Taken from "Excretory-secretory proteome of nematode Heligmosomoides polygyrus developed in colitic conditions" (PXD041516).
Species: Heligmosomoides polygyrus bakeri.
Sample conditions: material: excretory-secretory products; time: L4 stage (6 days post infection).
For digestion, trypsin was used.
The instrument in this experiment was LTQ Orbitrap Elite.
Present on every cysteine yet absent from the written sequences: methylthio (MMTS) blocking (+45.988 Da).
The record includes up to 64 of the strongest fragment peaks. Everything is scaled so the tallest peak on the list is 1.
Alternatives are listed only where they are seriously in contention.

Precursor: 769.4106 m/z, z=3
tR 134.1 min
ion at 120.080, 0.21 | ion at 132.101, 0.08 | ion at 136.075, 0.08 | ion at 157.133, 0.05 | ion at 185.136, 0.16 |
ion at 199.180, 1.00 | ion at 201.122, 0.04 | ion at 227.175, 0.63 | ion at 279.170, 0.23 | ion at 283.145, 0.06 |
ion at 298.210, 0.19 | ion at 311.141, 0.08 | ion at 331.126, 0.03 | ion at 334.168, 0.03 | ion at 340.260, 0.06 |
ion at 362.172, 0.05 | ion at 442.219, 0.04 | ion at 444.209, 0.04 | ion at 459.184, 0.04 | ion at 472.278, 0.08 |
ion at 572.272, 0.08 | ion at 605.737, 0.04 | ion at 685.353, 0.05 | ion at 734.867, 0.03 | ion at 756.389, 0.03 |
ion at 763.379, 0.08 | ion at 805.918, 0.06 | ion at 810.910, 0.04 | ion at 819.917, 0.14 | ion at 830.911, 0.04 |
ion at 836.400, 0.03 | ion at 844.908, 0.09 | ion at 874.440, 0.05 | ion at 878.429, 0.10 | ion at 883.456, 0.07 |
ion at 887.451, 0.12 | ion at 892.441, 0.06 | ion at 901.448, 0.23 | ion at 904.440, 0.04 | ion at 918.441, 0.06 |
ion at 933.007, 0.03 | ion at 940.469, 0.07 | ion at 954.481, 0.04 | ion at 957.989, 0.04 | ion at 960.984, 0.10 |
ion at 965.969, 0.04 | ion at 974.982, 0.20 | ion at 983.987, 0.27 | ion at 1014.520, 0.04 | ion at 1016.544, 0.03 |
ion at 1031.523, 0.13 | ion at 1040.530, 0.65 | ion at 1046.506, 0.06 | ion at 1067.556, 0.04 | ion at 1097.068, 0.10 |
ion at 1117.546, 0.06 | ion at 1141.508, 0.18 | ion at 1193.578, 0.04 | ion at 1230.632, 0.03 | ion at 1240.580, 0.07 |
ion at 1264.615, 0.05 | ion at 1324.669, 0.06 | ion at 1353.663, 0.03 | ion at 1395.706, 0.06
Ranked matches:
1) IILSDQQLAGNHKFEGLYFI (confidence 99%)
Modifications: none; Monoisotopic mass: 2305.2107 Da; Error: -0.3 ppm; Intensity explained: 60%; Measured neutral mass: 2305.210 Da; Residues whose order the peaks leave open: D5-L8, G10-H12, K13-L17
Ions assigned:
132.101,y1
279.170,y2
1016.544,y8
1324.669,y11
1395.706,y12
940.469,y16^2+
983.987,y17^2+
1040.530,y18^2+
1097.068,y19^2+
227.175,b2
340.260,b3
933.007,b17^2+
874.440,y15-NH3^2+
974.982,y17-H2O^2+
1031.523,y18-H2O^2+
199.180,a2
201.122,int LS
283.145,int YF-CO
311.141,int YF
331.126,int SDQ
444.209,int LSDQ
459.184,int SDQQ
120.080,imm F
136.075,imm Y